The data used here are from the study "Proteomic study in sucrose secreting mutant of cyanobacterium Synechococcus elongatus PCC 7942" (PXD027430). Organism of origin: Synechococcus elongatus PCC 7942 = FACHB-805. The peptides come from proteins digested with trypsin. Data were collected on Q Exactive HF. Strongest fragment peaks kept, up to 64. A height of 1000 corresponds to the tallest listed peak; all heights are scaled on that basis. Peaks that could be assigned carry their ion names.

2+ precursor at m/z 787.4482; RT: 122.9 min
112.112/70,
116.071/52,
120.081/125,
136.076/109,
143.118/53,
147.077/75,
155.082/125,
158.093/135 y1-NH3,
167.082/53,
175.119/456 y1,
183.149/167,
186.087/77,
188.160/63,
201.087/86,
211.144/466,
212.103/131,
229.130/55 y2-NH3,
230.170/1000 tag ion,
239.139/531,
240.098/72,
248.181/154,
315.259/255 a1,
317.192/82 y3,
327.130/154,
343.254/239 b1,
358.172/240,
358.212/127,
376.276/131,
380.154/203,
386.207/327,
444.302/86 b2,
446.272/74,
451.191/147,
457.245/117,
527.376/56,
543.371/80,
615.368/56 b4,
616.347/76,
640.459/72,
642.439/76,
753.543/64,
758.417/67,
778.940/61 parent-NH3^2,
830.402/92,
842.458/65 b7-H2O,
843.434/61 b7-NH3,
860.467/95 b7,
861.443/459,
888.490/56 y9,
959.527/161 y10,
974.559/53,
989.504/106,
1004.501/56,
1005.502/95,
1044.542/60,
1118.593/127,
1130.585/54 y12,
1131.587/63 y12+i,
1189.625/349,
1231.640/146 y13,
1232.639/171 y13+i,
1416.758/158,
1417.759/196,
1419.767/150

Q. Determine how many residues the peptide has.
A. The peptide is 14 residues long.

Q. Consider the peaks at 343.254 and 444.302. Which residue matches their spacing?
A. Delta = 101.048; match: threonine (T) (residue mass 101.048).

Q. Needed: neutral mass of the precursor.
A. 1572.882 Da, found by subtracting 1.00728 from the m/z and multiplying the difference by 2.

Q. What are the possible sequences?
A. [+229.1629]-ITGNASSIVANAAR, probability 0.99

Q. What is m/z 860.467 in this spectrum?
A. The peak at m/z 860.467 is b7: the first 7 residues (ITGNASS), charge 1+.

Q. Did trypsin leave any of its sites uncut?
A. Missed sites: 0.

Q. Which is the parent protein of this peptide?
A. C-phycocyanin beta subunit (cpcB1, P06539), residues 45 to 58; number of other genes with the same peptide: 1.